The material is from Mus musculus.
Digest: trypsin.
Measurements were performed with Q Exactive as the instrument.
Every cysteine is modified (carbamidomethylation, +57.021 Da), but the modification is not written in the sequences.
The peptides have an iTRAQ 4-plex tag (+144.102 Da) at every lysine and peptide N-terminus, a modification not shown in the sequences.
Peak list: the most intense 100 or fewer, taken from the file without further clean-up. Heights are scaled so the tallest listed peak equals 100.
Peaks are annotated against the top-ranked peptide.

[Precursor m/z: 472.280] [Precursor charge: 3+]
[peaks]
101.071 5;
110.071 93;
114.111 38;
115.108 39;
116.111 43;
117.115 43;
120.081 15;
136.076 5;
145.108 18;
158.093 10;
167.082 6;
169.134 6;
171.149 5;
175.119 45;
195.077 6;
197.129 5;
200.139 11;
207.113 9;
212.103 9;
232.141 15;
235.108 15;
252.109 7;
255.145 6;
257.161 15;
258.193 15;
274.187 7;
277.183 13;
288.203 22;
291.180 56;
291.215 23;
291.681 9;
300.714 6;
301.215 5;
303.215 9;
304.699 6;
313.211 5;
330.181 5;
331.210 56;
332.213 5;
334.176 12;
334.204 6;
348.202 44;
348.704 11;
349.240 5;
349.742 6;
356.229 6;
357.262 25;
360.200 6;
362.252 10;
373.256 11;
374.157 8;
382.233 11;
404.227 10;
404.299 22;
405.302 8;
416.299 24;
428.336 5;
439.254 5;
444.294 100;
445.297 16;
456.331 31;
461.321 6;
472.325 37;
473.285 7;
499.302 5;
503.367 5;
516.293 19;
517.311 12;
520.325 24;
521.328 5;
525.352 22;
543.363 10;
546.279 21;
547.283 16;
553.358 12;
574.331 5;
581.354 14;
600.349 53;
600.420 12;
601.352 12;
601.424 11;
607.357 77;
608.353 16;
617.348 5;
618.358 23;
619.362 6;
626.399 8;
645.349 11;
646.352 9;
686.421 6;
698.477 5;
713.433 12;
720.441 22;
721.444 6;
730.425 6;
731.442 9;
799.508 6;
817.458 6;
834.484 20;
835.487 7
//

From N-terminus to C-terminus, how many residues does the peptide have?
11 residues.

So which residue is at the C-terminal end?
Arginine [R].

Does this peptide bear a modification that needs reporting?
No, none to report.

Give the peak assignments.
y1	175.119
y2	274.187
y3	373.256
y4	520.325
y5	607.357
y6	720.441
y7	834.484
b1	232.141
b2	331.210
b3	444.294
b4	581.354
b4 2+	291.180
b5 2+	348.202
y1-NH3	158.093
y2-NH3	257.161
y3-NH3	356.229
y7-NH3	817.458
b7-H2O 2+	439.254
a2	303.215
a3	416.299
a4	553.358
SF-CO internal	207.113
SF internal	235.108
HN internal	252.109
SFV internal	334.176
immonium H	110.071
immonium F	120.081
cleaved tag	145.108
reporter	114.111
reporter	115.108
reporter	116.111
reporter	117.115
b4 2+ M+1	291.681
b2 M+1	332.213
b5 2+ M+1	348.704
b3 M+1	445.297
y4 M+1	521.328
y6 M+1	721.444
y7 M+1	835.487

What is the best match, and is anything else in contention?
{"SVLHNISFVVR": 0.99}